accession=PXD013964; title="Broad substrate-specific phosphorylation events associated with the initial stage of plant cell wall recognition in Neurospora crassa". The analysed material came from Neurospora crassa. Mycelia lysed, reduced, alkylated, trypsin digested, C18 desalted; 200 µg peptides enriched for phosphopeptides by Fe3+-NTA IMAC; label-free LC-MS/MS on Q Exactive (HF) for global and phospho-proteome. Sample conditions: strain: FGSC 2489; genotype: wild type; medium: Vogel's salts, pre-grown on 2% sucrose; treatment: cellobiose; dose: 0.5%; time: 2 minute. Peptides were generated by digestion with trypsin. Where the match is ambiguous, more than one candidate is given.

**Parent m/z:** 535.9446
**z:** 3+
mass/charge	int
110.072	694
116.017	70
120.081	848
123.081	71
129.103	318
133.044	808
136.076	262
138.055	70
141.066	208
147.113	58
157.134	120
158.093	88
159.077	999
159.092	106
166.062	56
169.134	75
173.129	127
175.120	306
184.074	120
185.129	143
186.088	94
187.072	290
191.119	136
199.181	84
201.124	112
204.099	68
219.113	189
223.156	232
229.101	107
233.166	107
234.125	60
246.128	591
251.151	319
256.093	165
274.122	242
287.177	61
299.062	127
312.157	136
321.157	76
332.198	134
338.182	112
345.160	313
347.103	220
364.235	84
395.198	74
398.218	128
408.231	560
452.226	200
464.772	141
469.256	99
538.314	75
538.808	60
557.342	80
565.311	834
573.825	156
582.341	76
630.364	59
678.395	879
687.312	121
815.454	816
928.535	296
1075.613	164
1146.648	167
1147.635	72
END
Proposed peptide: DAC[+57.0215]LAFLHILNYR 99%
PTMs: carbamidomethylation on C3 | Share of listed intensity explained: 80% | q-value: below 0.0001 | Organism: Neurospora crassa | Precursor neutral mass: 1604.812 Da | Order not shown by the fragments: D1-A2
Assigned peaks: {"159.077": "a2", "678.395": "y5", "120.081": "Imm-F", "565.311": "y4", "815.454": "y6", "133.044": "Imm-C(cam)", "110.072": "Imm-H", "246.128": "internal C[+57.0215]L-28", "408.231": "y6^2+", "251.151": "internal LH", "345.160": "internal AC[+57.0215]L", "175.120": "y1", "928.535": "y7", "187.072": "b2", "136.076": "Imm-Y", "274.122": "internal C[+57.0215]L", "223.156": "internal LH-28", "347.103": "b3", "452.226": "y3", "219.113": "internal AF", "1146.648": "y9", "1075.613": "y8", "573.825": "y9^2+", "185.129": "internal LA", "464.772": "y7^2+", "191.119": "internal AF-28", "332.198": "internal LAF", "398.218": "internal FLH", "157.134": "internal LA-28", "338.182": "y2", "469.256": "internal AFLH", "158.093": "y1-17", "364.235": "internal LHI", "321.157": "y2-17", "538.314": "y8^2+", "630.364": "y10^2+"}